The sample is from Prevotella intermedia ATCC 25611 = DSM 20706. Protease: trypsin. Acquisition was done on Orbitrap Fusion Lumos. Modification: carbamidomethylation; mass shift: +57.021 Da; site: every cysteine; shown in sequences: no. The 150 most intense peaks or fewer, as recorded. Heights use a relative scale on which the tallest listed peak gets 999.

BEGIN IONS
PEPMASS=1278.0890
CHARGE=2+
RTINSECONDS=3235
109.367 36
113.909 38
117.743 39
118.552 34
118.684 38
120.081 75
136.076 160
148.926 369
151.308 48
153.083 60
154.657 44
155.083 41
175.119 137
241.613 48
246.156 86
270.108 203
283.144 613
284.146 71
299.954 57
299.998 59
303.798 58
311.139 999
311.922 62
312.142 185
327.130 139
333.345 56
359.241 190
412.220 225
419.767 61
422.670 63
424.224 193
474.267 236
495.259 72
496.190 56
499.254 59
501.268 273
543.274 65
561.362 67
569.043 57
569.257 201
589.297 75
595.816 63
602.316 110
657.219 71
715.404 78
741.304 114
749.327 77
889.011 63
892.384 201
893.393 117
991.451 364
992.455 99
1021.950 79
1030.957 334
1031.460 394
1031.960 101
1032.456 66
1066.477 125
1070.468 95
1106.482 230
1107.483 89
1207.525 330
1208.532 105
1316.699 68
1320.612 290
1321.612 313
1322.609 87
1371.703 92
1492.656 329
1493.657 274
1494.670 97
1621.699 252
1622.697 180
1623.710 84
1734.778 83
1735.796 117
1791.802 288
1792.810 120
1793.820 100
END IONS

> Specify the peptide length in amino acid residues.
23 residues.

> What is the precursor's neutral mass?
Using (m/z − 1.00728) × 2, the mass is 2554.163 Da.

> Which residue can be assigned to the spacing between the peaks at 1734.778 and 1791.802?
For a gap of 57.024, the match is glycine (G), with residue mass 57.021.

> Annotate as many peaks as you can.
y(1) +R: 175.12
y(2) +A: 246.16
y(3) +I: 359.24
y(4) +D: 474.27
y(5) +D: 589.30
y(6) +C: 749.33
y(7) +E[+14.0157]: 892.38
y(8) +V: 991.45
y(9) +D: 1106.48
y(10) +T: 1207.53
y(11) +L: 1320.61
y(13) +GD: 1492.66
y(14) +E: 1621.70
y(15) +L: 1734.78
y(16) +G: 1791.80
y(19)++ +PGD: 1030.96
y(20)++ +A: 1066.48
b(2) +YF: 311.14
b(3) +I: 424.22
b(4) +A: 495.26
y(19)-H2O++: 1021.95
a(2): 283.14
internal PG: 155.08
internal PGD: 270.11
internal PGDG: 327.13
internal PGDGLE: 569.26
imm. F: 120.08
imm. Y: 136.08
a(2) isotope: 284.15
b(2) isotope: 312.14
y(7) isotope: 893.39
y(8) isotope: 992.46
y(19)++ isotope: 1031.46
y(19)++ 2nd isotope: 1031.96
y(19)++ 3rd isotope: 1032.46
y(9) isotope: 1107.48
y(10) isotope: 1208.53
y(11) isotope: 1321.61
y(11) 2nd isotope: 1322.61
y(13) isotope: 1493.66
y(13) 2nd isotope: 1494.67
y(14) isotope: 1622.70
y(14) 2nd isotope: 1623.71
y(15) isotope: 1735.80
y(16) isotope: 1792.81
y(16) 2nd isotope: 1793.82

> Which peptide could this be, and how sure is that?
YFIAPGDGLEGDLTDVE[+14.0157]CDDIAR
Certainty: 90%

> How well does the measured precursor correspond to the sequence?
Calculated m/z: 1278.0840; error: +4.0 ppm.

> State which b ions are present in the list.
b2, b3 and b4.

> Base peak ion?
The peak at m/z 311.139 is b(2): the first 2 residues (YF), charge 1+.